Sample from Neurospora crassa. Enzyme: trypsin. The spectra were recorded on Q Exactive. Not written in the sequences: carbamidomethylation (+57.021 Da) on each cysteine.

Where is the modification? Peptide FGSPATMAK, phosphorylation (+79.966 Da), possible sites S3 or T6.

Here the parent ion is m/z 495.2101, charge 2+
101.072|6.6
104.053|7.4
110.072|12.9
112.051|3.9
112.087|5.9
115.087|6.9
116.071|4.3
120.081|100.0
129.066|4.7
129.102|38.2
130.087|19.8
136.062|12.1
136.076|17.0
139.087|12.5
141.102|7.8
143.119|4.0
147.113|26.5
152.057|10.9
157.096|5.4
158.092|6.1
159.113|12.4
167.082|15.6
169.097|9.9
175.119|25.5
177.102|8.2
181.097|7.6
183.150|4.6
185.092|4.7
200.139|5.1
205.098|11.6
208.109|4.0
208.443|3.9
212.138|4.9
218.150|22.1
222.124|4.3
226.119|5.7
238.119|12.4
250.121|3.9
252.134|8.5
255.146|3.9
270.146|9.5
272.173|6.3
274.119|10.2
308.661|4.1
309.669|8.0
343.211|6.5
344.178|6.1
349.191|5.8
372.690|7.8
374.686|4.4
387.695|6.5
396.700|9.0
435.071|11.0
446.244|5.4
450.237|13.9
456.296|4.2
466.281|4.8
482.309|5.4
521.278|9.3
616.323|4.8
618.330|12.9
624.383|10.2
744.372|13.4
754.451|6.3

Fits S3, not T6: y4 at 450.237, y5 at 521.278 and y6 at 618.330. The site is S3, and the peptide is written FGS(ph)PATMAK.

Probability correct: 0.99
Fragment matches: immonium M = 104.053 | immonium F = 120.081 | y1-H2O = 129.102 | y1-NH3 = 130.087 | int. PA-CO = 141.102 | y1 = 147.113 | int. PA = 169.097 | a2 = 177.102 | y2-H2O = 200.139 | b2 = 205.098 | y2 = 218.150 | y5-H2O++ = 252.134 | int. PAT = 270.146 | b3-H3PO4 = 274.119 | y6++ = 309.669 | y7-H3PO4++ = 344.178 | y3 = 349.191 | y8-H3PO4++ = 372.690 | y4 = 450.237 | y5 = 521.278 | y6 = 618.330 | y8-H3PO4 = 744.372